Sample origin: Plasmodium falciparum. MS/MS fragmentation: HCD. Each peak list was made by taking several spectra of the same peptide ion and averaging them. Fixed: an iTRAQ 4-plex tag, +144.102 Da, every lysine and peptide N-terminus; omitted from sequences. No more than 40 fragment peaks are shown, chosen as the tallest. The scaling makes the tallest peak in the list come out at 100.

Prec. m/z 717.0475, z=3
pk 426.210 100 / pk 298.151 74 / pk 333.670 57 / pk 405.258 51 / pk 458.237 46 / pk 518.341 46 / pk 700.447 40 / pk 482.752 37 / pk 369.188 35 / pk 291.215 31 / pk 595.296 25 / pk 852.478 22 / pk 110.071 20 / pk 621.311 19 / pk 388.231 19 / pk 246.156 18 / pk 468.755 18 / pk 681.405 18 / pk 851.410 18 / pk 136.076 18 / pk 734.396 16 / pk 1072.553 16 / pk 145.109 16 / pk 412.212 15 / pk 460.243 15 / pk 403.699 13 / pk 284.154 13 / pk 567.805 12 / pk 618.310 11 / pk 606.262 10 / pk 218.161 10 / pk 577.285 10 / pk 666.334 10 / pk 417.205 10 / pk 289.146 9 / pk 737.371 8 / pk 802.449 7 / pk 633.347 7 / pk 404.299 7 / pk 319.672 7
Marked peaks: 291.215 = y1 +K; 405.258 = y2 +N; 518.341 = y3 +I; 681.405 = y4 +Y; 1072.553 = y8; 246.156 = b1 +T; 458.237 = b3 +PD; 595.296 = b4 +H; 298.151 = b4^2; 666.334 = b5 +A; 333.670 = b5^2; 737.371 = b6 +A; 369.188 = b6^2; 851.410 = b7 +N; 426.210 = b7^2; 482.752 = b8^2 +I; 567.805 = b10^2 +IG; 388.231 = y2-NH3; 577.285 = b4-H2O; 289.146 = b4-H2O^2; 417.205 = b7-H2O^2; 218.161 = a1; 606.262 = internal PDHAAN; 110.071 = imm. H; 136.076 = imm. Y; 145.109 = intact tag
Interpretation: TPDHAANIIGYGNYINK
Assignment confidence: 0.99
PTMs: only the fixed ones; Molecular formula: C91[13C]6H149N25[15N]2O28; Calculated mass: 2148.1207 Da; Taxon: Plasmodium falciparum; Residues whose order the peaks leave open: P2-D3, Y11-N13